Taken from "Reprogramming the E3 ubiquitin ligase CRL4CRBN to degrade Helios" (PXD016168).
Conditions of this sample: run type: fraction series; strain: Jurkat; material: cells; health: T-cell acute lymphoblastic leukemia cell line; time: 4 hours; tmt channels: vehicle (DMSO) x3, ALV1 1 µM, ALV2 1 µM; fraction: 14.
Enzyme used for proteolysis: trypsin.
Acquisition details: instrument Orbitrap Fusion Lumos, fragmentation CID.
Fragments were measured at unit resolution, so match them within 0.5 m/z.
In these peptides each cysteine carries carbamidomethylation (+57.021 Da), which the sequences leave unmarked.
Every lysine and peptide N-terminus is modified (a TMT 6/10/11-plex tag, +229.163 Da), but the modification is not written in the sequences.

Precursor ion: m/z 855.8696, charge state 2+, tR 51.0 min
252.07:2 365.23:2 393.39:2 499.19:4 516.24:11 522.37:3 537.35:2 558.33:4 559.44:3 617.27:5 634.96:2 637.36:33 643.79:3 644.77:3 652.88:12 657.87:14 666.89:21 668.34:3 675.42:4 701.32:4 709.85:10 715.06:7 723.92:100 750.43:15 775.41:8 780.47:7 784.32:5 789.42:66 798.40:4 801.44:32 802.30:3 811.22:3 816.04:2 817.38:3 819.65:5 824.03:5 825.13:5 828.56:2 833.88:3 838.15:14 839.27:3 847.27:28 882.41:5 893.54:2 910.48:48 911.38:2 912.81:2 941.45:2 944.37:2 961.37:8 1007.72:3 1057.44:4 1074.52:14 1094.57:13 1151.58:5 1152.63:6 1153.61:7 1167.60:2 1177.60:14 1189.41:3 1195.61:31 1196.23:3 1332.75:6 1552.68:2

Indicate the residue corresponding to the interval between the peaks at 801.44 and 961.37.
The spacing comes out at 159.93. That corresponds to cysteine (C) with carbamidomethylation, residue mass 160.03.

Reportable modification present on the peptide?
None.

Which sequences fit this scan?
YEDICPSTHNMD
Confidence: firm, 99%

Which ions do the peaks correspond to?
365.23 a1
393.39 b1
499.19 y4-17
516.24 y4
522.37 b2
617.27 y5
637.36 b3
657.87 b9-18^2+
666.89 b9^2+
723.92 b10^2+
750.43 b4
784.32 y7-17
789.42 b11^2+
801.44 y7
802.30 y7 13C
882.41 a5
910.48 b5
911.38 b5 13C
944.37 y8-17
961.37 y8
1057.44 y9-17
1074.52 y9
1094.57 b7
1167.60 a8
1177.60 b8-18
1189.41 y10
1195.61 b8
1332.75 b9

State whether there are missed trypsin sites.
Missed cleavages: none.

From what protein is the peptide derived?
Eukaryotic translation initiation factor 5A-1 (EIF5A, P63241), residues 69 to 80 (other genes whose proteins hold it: 2).

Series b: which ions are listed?
b1, b2, b3, b4, b5, b7, b8, b9, b10 and b11.